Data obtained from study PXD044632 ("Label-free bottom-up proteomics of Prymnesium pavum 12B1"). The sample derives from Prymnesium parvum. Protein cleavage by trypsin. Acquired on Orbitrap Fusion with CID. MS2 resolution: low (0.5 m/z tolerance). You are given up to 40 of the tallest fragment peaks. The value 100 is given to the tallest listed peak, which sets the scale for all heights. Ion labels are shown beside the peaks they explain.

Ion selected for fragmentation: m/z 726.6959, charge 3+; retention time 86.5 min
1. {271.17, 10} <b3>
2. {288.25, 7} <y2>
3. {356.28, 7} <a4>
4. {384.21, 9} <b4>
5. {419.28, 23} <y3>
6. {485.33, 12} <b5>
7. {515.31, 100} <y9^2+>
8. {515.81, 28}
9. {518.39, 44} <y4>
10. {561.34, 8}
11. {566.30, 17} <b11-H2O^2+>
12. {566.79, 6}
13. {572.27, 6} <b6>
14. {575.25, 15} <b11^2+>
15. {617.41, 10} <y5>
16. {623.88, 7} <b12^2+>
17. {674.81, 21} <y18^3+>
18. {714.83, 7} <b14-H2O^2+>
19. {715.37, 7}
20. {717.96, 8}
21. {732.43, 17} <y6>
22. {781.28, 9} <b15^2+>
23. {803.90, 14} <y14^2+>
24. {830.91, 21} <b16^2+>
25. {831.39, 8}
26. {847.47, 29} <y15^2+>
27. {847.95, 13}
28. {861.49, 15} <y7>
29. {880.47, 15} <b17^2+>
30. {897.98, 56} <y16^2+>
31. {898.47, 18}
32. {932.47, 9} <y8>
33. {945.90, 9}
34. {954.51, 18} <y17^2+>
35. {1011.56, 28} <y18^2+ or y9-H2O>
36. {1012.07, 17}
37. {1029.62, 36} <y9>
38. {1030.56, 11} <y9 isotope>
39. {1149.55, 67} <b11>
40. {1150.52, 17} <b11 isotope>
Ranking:
* GVNLTSPHEDVPAEDVVMLR - 99%
Elemental formula: C93H152N26O32S
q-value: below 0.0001
From protein: inorganic diphosphatase (AB1Y20_020116, A0AB34JWA3)
Position in protein: 128-147
Protein's organism: Prymnesium parvum
Residues the ladder does not order: G1-V2, P7-V11, L19-R20